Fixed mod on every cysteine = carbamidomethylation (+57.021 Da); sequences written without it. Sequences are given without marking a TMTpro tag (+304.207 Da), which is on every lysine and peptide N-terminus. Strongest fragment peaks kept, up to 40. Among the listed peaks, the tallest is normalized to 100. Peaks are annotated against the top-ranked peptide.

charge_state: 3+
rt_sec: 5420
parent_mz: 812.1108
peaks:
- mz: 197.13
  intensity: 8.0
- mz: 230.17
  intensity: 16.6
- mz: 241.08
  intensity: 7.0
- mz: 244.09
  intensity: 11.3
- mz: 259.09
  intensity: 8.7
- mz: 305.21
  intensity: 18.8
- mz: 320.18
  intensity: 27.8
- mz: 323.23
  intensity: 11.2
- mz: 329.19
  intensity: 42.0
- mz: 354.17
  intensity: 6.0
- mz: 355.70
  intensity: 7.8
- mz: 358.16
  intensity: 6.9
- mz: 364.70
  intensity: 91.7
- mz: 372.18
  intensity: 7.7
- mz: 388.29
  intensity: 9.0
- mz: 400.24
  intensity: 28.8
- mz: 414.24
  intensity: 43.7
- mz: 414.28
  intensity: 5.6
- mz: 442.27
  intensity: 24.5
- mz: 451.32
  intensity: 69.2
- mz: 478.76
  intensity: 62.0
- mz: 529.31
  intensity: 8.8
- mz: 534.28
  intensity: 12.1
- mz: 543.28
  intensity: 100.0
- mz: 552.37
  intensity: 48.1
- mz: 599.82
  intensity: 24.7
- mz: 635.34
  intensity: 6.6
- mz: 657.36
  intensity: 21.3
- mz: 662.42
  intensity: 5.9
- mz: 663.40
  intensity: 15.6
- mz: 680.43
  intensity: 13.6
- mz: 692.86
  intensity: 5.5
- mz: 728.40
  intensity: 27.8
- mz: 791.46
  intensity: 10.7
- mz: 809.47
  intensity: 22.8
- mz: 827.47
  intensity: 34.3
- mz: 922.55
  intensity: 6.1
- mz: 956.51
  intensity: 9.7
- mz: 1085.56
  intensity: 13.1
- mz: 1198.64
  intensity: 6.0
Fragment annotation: b7^2 (543.28) | b4^2 (364.70) | y1 (451.32) | b6^2 (478.76) | y2 (552.37) | b5^2 (414.24) | b3^2 (329.19) | b5 (827.47) | b4 (728.40) | b3-H2O^2 (320.18) | b8^2 (599.82) | b1 (442.27) | y4 (809.47) | b3 (657.36) | intact tag (305.21) | y3-NH3 (663.40) | y3 (680.43) | b7 (1085.56) | b7-H2O^2 (534.28) | DQ internal (244.09) | y4-H2O (791.46) | b6 (956.51) | b2 (529.31) | EE internal (259.09) | b4-H2O^2 (355.70) | EEL internal (372.18) | EE-H2O internal (241.08) | VEE internal (358.16) | b9^2 (635.34) | y5 (922.55) | EEL-H2O internal (354.17) | b8 (1198.64) | y3-H2O (662.42) | a1 (414.28) | b10^2 (692.86)
Peptide: HSQAVEELADQLEQTK (confidence 99%)
PTMs: only the fixed ones
Calculated mass: 2433.2997 Da
Intensity explained: 92%
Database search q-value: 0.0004
Organism: Mus musculus
Measured neutral mass: 2433.311 Da
Stretches of unproven order: none

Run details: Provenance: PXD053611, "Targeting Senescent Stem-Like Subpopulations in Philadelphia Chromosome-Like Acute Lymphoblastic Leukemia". Species: Mus musculus. Sample conditions: run type: fraction series; material: leukemia cells from xenograft; health: CRLF2-rearranged Ph-like B-cell acute lymphoblastic leukemia; treatment: ruxolitinib in vivo; extract: TiO2 phosphopeptide enrichment; mixed channels: ruxolitinib 0, 3, 7, 28, 56 days in two xenograft models; fraction: 11. Digestion of the proteins employed trypsin. Note that the data were acquired on Q Exactive HF with HCD fragmentation.